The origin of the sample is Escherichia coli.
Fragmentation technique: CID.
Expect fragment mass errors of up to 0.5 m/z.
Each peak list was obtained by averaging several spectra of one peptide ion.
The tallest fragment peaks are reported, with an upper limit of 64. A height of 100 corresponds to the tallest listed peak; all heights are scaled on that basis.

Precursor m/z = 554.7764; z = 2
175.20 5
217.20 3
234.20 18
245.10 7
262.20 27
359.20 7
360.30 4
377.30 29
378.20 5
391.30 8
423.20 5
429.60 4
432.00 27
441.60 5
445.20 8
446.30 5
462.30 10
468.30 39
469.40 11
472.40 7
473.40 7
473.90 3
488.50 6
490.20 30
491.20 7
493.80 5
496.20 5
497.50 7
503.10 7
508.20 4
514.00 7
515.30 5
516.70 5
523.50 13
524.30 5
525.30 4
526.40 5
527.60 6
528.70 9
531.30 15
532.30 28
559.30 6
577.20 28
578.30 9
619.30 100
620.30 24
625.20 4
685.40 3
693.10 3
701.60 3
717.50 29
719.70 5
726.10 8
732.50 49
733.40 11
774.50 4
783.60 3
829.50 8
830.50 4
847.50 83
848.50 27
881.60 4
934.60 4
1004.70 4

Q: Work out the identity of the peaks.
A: y5 at 619.30; y7 at 847.50; y6 at 732.50; b4 at 490.20; b3 at 377.30; y4 at 532.30; b5 at 577.20; b2 at 262.20; y7 iso1 at 848.50; y5 iso1 at 620.30; a2 at 234.20; y6 iso1 at 733.40; a4 at 462.30; b5 iso1 at 578.30; y7-18 at 829.50; b4 iso1 at 491.20; b2-17 at 245.10; b4-18 at 472.40; b3-18 at 359.20; b5-18 at 559.30; y1 at 175.20; y4-17 at 515.30; b3 iso1 at 378.20; b8 at 934.60

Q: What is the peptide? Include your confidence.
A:
1. NFDLSPLM(+15.99)R [0.99]

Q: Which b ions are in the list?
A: b2, b3, b4, b5 and b8.

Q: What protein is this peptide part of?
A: Small heat shock protein IbpB (ibpB, P0C058), residues 3 to 11.

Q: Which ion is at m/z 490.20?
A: m/z 490.20, ion b4, the first 4 residues (NFDL), charge 1+.